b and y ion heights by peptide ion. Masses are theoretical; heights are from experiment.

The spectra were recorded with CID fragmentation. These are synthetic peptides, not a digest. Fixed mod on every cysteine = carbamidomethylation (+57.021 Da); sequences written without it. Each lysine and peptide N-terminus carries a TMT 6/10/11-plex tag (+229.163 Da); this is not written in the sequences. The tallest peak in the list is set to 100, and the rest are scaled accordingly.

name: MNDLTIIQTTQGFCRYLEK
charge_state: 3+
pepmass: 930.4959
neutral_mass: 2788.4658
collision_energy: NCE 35
mz_array: [361.21, 376.28, 475.25, 505.32, 590.28, 618.40, 622.84, 651.35, 703.36, 715.38, 765.90, 781.47, 804.41, 816.42, 880.45, 917.50, 937.00, 937.57, 993.54, 1005.01, 1030.58, 1044.06, 1086.54, 1097.60, 1100.60, 1143.08, 1158.64, 1207.61, 1215.14, 1244.67, 1259.69, 1301.69, 1360.73, 1429.75, 1530.79, 1545.81, 1631.84, 1759.90]
intensity_array: [5, 26, 7, 7, 61, 9, 2, 6, 8, 6, 10, 14, 17, 11, 30, 17, 3, 5, 11, 9, 16, 28, 12, 4, 100, 7, 21, 36, 29, 4, 4, 6, 2, 3, 2, 1, 3, 2]
ion: ["b1", "y1", "b2", "y2", "b3", "y3", "y7++", "y8++", "b4", "y9++", "y10++", "y4", "b5", "y11++", "y12++", "b6", "y13++", "y5", "y14++", "b15++", "b7", "y15++", "b16++", "y6", "y16++", "b17++", "b8", "b18++", "y18++", "y7", "b9", "y8", "b10", "y9", "y10", "b12", "y11", "y12"]

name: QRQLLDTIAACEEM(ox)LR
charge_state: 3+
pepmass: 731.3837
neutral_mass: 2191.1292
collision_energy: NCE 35
mz_array: [378.24, 427.18, 434.78, 492.30, 514.33, 542.82, 564.28, 599.36, 605.28, 634.88, 670.40, 693.32, 719.34, 750.41, 814.93, 853.35, 879.46, 917.96, 924.39, 952.97, 983.58, 995.43, 1009.52, 1209.56]
intensity_array: [3, 3, 6, 100, 3, 14, 8, 22, 3, 22, 11, 11, 8, 6, 17, 11, 14, 6, 14, 3, 3, 14, 8, 14]
ion: ["b4++", "y6++", "b5++", "b6++", "b2", "b7++", "y4", "b8++", "y10++", "b9++", "b10++", "y5", "y12++", "b11++", "b12++", "y6", "b13++", "y15++", "y7", "b14++", "b6", "y8", "b15++", "y10"]

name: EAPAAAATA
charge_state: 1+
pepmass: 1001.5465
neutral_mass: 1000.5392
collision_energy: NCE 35
mz_array: [359.21, 404.21, 430.25, 527.30, 572.30, 598.34, 643.34, 669.38, 740.41, 811.45, 912.50]
intensity_array: [16, 1, 35, 5, 19, 29, 16, 54, 88, 96, 100]
ion: ["b1", "y5", "b2", "b3", "y7", "b4", "y8", "b5", "b6", "b7", "b8"]